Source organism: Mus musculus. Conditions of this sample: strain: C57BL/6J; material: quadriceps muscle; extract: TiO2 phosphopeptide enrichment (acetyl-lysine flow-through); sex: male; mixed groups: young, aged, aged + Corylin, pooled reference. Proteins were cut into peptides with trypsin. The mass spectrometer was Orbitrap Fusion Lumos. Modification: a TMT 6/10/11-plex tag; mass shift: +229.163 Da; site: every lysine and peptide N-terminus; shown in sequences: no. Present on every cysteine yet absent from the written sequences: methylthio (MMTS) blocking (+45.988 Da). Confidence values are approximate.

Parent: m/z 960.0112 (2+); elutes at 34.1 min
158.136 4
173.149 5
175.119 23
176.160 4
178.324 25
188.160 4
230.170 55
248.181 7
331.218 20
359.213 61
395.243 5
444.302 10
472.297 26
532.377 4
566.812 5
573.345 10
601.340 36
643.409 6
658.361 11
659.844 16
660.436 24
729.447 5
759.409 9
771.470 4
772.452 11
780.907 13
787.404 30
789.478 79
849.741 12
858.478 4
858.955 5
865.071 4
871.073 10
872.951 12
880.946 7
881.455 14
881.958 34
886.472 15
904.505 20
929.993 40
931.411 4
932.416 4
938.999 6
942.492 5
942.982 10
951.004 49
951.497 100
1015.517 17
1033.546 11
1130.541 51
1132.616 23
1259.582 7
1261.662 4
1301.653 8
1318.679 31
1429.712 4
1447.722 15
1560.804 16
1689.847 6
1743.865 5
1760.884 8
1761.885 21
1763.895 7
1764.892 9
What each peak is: 175.119 -> y1, 532.377 -> y2, 660.436 -> y3, 789.478 -> y4, 904.505 -> y5, 1033.546 -> y6, 1132.616 -> y7, 566.812 -> y7^2+, 1261.662 -> y8, 1318.679 -> y9, 659.844 -> y9^2+, 1447.722 -> y10, 1560.804 -> y11, 780.907 -> y11^2+, 359.213 -> b1, 472.297 -> b2, 601.340 -> b3, 658.361 -> b4, 787.404 -> b5, 886.472 -> b6, 1015.517 -> b7, 1130.541 -> b8, 1259.582 -> b9, 872.951 -> b11^2+, 643.409 -> y3-NH3, 771.470 -> y4-H2O, 772.452 -> y4-NH3, 1301.653 -> y9-NH3, 1429.712 -> y10-H2O, 331.218 -> a1, 444.302 -> a2, 573.345 -> a3, 759.409 -> a5, 858.478 -> a6, 951.004 -> precursor-H2O^2+, 951.497 -> precursor-NH3^2+, 230.170 -> tag ion
Top hit: ELEGEVES(fo)EQKR
Match probability: 0.90
Modified residues: formylation on S8 | Calculated monoisotopic mass: 1918.0049 Da | Backbone bonds with an ion: 11 of 11 | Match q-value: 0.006 | Protein match: Myosin-2 (Myh2, G3UW82) | Protein positions: 1828-1839 | Protein's organism: Mus musculus | Measured neutral mass: 1918.008 Da